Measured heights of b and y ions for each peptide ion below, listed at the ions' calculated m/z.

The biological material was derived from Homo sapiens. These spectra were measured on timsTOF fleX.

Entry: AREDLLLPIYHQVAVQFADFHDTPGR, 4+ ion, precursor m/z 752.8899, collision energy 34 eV
811.47:125 = b7+
924.01:522 = b16++
944.42:579 = y8+
994.47:999 = y17++
997.55:670 = b17++
1015.46:545 = y9+
1021.60:307 = b9+
1033.07:601 = b18++
1184.67:397 = b10+

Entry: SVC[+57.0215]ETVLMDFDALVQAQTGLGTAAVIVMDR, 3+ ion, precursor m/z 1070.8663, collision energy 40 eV
803.44:68 = y7+
874.48:299 = y8+
920.42:340 = b8+
922.01:455 = y18++
975.53:326 = y9+
1015.04:292 = y20++
1032.55:999 = y10+
1035.45:143 = b9+
1088.58:279 = y21++
1145.63:88 = y11+
1146.09:455 = y22++
1202.66:360 = y12+
1211.61:523 = y23++
1317.69:340 = y25++

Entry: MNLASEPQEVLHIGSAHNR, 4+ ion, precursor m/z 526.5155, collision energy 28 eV
675.33:636 = b12++
793.91:130 = y14++
837.42:337 = y15++
872.94:791 = y16++
891.45:324 = y8+
986.50:285 = y18++
1000.44:337 = b9+
1004.54:493 = y9+
1103.61:999 = y10+

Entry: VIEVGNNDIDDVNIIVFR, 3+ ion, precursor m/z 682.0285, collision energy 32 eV
841.41:733 = b8+
860.54:782 = y7+
954.49:533 = b9+
975.56:999 = y8+
1069.52:416 = b10+
1090.59:483 = y9+

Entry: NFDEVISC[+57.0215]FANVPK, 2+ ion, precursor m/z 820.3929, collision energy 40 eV
718.34:433 = b6+
835.41:83 = y7+
922.45:849 = y8+
1035.53:999 = y9+
1134.60:458 = y10+

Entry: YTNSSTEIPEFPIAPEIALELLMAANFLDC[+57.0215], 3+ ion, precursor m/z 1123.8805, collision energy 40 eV
896.40:999 = b8+
941.39:999 = y8+

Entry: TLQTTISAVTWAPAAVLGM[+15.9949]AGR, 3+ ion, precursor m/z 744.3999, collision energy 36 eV
450.21:693 = y4+
915.51:133 = b9+
958.51:999 = y10+
1016.56:426 = b10+
1029.55:746 = y11+

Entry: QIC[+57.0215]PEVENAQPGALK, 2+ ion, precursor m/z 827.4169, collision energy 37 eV
628.28:404 = b5+
798.45:393 = y8+
856.39:425 = b7+
927.49:819 = y9+
970.43:255 = b8+
1026.56:999 = y10+
1041.47:276 = b9+
1155.60:531 = y11+
1169.53:861 = b10+
1252.65:744 = y12+

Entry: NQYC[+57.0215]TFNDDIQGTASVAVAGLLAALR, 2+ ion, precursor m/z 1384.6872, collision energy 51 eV
883.57:510 = y9+
928.36:999 = b7+
954.61:744 = y10+
1043.39:999 = b8+
1053.68:425 = y11+
1140.71:978 = y12+

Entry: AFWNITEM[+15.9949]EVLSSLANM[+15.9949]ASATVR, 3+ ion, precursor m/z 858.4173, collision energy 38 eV
718.38:454 = y14++
862.41:218 = b7+
865.42:745 = y8+
936.46:999 = y9+
1049.54:182 = y10+
1136.57:436 = y11+
1138.49:472 = b9+

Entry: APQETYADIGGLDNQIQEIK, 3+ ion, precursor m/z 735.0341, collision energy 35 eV
761.35:373 = b7+
872.48:328 = y7+
876.37:432 = b8+
987.51:999 = y8+
989.46:492 = b9+
1046.48:641 = b10+
1103.50:790 = b11+
1157.62:656 = y10+
1214.64:760 = y11+